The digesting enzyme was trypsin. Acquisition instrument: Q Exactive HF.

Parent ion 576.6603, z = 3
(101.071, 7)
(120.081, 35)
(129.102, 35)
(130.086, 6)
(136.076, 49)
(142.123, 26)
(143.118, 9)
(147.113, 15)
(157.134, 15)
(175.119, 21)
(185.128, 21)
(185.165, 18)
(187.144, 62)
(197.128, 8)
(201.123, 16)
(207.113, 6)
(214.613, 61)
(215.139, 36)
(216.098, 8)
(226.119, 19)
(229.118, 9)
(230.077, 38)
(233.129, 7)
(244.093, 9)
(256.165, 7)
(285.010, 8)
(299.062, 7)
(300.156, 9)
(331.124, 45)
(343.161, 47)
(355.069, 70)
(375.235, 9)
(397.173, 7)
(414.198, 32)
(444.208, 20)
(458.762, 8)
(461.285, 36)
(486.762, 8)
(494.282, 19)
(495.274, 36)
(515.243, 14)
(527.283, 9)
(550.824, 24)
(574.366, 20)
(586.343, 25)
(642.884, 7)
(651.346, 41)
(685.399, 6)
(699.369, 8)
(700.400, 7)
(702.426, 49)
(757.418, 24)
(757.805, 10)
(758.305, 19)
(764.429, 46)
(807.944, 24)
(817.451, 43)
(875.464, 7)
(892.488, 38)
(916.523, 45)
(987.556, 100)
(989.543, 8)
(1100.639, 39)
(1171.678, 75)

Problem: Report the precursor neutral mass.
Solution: (m/z − 1.00728) × 3 = 1726.959 Da.

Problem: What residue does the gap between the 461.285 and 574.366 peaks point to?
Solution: The two peaks differ by 113.081; this matches leucine or isoleucine (L/I), residue mass 113.084.

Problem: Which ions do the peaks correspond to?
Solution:
* 101.071 = immonium Q
* 129.102 = y1-H2O
* 130.086 = y1-NH3
* 147.113 = y1
* 157.134 = internal IA-CO
* 185.128 = internal IA
* 187.144 = a2
* 197.128 = b2-H2O
* 201.123 = internal DI-CO
* 215.139 = b2
* 216.098 = internal TN
* 229.118 = internal DI
* 230.077 = internal ND
* 244.093 = internal DQ
* 256.165 = internal AIA
* 300.156 = internal DIA
* 331.124 = internal TND
* 343.161 = internal NDI
* 414.198 = internal NDIA
* 444.208 = b4
* 458.762 = y8²⁺
* 461.285 = y4
* 494.282 = y9²⁺
* 550.824 = y10²⁺
* 574.366 = y5
* 586.343 = y11²⁺
* 642.884 = y12²⁺
* 685.399 = y6-NH3
* 700.400 = y13²⁺
* 702.426 = y6
* 757.418 = y14²⁺
* 807.944 = y15²⁺
* 817.451 = y7
* 916.523 = y8
* 987.556 = y9
* 1100.639 = y10
* 1171.678 = y11

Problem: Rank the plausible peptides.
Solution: ITNDIAIAVDQLGTRK
Confidence in the match: firm, 99%
Probable second peptide in the scan: YPQIFESIR, charge 2, m/z 576.81; its peaks: y1 175.119, y3 375.235, y5 651.346, y6 764.429, y7 892.488, y8 989.543